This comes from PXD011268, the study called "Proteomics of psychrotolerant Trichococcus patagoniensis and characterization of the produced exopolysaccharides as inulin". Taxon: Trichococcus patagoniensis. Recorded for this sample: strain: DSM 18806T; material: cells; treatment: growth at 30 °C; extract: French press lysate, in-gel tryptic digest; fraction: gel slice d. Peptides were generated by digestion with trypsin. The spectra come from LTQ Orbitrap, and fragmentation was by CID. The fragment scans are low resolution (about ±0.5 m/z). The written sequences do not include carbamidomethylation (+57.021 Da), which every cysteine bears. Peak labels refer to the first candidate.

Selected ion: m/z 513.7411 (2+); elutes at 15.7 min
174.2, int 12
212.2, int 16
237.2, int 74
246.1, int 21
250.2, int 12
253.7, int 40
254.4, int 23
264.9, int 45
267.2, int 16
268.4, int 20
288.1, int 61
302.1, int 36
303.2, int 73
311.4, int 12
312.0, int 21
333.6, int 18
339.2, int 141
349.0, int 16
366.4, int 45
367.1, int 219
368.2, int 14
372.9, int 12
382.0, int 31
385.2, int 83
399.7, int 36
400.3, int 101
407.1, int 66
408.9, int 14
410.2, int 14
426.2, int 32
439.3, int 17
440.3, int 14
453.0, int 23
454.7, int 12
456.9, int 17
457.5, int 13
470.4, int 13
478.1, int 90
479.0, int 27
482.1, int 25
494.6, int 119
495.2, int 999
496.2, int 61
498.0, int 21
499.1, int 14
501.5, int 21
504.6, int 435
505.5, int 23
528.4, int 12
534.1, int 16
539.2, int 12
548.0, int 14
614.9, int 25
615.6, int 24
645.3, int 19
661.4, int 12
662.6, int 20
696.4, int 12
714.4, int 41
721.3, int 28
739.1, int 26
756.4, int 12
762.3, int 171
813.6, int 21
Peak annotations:
y2: 288.1
y6: 762.3
b2: 264.9
b4: 495.2
b6: 739.1
y3-H2O: 385.2
b6-H2O: 721.3
a2: 237.2
precursor-H2O 2+: 504.6
b4 iso1: 496.2
Putative peptide: TYTEEDIR, probability 0.75
Observed mass: 1025.468 Da